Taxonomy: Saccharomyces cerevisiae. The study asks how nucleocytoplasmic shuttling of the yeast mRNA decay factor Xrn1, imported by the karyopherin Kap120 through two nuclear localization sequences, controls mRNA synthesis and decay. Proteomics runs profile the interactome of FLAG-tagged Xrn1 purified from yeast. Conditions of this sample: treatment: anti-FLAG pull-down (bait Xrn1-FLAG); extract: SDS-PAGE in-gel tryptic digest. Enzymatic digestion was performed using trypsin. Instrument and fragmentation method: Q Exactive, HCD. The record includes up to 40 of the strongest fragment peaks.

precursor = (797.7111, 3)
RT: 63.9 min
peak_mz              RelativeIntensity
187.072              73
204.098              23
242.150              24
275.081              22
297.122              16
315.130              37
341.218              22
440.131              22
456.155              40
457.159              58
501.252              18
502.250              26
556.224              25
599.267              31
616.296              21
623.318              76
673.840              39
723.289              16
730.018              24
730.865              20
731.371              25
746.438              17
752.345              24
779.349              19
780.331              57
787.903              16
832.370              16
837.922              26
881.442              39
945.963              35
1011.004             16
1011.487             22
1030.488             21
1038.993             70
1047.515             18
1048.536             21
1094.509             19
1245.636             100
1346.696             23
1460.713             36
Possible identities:
1. DAQGEESTINTPTGDESGEVVKK (0.90)
Mods: none | Calculated monoisotopic mass: 2390.1085 Da | Precursor mass error: +1.2 ppm | Intensity explained: 55% | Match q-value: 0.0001 | Source protein: Nucleolar protein 13 (NOP13, P53883) | Location: 95-117 | Organism: Saccharomyces cerevisiae | Observed mass: 2390.111 Da | Order taken from the database: D1-A2, G4-E5, T8-I9, P12-T13, G14-E16, S17-K23
Matched peaks: 187.07 [b2+], 297.12 [b3-H2O+], 315.13 [b3+], 623.32 [y12++], 673.84 [y13++], 730.87 [y14++], 731.37 [y14++ isotope], 746.44 [y7+], 837.92 [y16++], 881.44 [y17++], 945.96 [y18++], 1030.49 [y10-NH3+], 1038.99 [y20++], 1047.52 [y10+], 1094.51 [y21-NH3++], 1245.64 [y12+], 1346.70 [y13+], 1460.71 [y14+]